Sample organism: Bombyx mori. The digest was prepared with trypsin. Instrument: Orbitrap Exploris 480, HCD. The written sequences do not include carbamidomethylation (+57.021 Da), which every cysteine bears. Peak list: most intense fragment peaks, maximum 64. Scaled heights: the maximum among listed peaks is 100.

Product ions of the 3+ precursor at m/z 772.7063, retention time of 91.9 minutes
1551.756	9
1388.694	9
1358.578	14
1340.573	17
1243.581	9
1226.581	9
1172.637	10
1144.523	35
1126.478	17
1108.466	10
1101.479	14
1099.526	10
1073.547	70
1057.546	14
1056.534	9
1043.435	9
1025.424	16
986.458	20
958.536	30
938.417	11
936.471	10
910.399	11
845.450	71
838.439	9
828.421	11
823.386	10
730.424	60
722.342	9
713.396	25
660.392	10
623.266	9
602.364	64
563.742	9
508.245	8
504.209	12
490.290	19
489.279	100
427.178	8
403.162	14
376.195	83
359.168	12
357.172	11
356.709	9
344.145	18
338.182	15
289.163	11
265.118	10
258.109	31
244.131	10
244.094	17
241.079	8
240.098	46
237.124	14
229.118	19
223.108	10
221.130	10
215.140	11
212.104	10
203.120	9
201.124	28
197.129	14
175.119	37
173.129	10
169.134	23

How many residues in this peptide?
Peptide length = 19 residues.

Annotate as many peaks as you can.
175.119 = y1 | 289.163 = y2 | 376.195 = y3 | 489.279 = y4 | 602.364 = y5 | 730.424 = y6 | 845.450 = y7 | 958.536 = y8 | 1172.637 = y10 | 1388.694 = y12 | 1551.756 = y13 | 258.109 = b2 | 1043.435 = b8 | 1358.578 = b11 | 359.168 = y3-NH3 | 713.396 = y6-NH3 | 356.709 = y6-H2O++ | 828.421 = y7-NH3 | 1056.534 = y9-NH3 | 240.098 = b2-H2O | 403.162 = b3-H2O | 504.209 = b4-H2O | 910.399 = b7-H2O | 1025.424 = b8-H2O | 1126.478 = b9-H2O | 563.742 = b9-H2O++ | 1340.573 = b11-H2O | 173.129 = internal TV-CO | 201.124 = internal TV | 229.118 = internal DL | 237.124 = internal YT-CO | 244.094 = internal DQ | 244.131 = internal DK | 265.118 = internal YT | 344.145 = internal DLD | 508.245 = internal YTDK

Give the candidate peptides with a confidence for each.
EQYTDKYDTVDLDQLISNR
Match probability: 99%